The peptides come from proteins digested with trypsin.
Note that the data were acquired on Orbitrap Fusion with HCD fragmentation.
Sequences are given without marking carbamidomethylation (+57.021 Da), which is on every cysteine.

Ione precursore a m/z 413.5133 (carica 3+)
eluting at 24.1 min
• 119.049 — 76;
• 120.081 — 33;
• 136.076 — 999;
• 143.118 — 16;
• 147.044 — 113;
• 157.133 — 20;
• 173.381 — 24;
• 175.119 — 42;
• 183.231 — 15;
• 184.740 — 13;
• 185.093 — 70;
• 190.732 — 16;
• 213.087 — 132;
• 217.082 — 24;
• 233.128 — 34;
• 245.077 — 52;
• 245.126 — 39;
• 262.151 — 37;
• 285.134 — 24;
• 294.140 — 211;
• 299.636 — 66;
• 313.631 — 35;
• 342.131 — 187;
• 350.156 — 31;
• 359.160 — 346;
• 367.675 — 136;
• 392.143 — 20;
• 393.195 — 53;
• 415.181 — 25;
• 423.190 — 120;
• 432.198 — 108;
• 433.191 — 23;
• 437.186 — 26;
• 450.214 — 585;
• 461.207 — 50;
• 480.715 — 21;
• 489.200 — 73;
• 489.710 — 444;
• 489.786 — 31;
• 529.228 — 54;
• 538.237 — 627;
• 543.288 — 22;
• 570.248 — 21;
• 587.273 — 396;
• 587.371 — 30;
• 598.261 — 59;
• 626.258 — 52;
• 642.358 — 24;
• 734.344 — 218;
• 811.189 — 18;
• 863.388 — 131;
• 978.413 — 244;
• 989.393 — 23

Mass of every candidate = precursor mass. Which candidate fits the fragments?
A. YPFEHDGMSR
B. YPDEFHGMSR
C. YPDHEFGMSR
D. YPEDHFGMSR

Which one? B, YPDEFHGMSR. Matched b and y ion counts: 8 for A, 14 for B, 10 for C and 10 for D.

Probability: 0.99
Annotated peaks: 120.081: F immonium | 136.076: Y immonium | 175.119: y1 | 185.093: int PD-CO | 213.087: int PD | 217.082: int DE-CO | 233.128: a2 | 245.077: int DE | 245.126: y2-NH3 | 262.151: y2 | 285.134: y5-H2O^2 | 294.140: y5^2 | 342.131: int PDE | 359.160: y6-NH3^2 | 367.675: y6^2 | 393.195: y3 | 423.190: y7-H2O^2 | 432.198: y7^2 | 433.191: y4-NH3 | 450.214: y4 | 489.200: b8^2 | 489.710: y8^2 | 529.228: y9-H2O^2 | 538.237: y9^2 | 570.248: y5-NH3 | 587.273: y5 | 626.258: int PDEFH | 734.344: y6 | 863.388: y7 | 978.413: y8